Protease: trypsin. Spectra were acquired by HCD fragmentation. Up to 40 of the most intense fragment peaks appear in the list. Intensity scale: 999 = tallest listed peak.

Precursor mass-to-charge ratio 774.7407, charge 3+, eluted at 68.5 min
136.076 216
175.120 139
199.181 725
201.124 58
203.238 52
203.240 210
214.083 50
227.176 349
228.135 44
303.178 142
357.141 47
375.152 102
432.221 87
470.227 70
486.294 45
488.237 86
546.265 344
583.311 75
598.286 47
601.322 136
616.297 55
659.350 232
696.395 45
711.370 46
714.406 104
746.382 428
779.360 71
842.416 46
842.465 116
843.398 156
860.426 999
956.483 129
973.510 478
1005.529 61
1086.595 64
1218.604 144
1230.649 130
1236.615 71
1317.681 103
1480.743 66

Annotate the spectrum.
y1 +R 175.120
y2 +Q 303.178
y3 +E 432.221
y4 +N 546.265
y5 +L 659.350
y6 +S 746.382
y7 +N 860.426
y8 +L 973.510
y9 +L 1086.595
y11 +GS 1230.649
y12 +S 1317.681
y13 +Y 1480.743
b2 +LI 227.176
b5 +SAT 486.294
b6 +D 601.322
b7 +I 714.406
b8 +Q 842.465
b9 +Y 1005.529
b12 +SGS 1236.615
y7-H2O 842.416
y7-NH3 843.398
y8-NH3 956.483
b6-H2O 583.311
b7-H2O 696.395
b12-H2O 1218.604
a2 199.181
internal-IS 201.124
internal-LN 228.135
internal-SATD 375.152
immonium Y 136.076

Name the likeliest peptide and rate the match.
LISATDIQYSGSLLNSLNEQR, 0.99

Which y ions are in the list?
y1, y2, y3, y4, y5, y6, y7, y8, y9, y11, y12 and y13.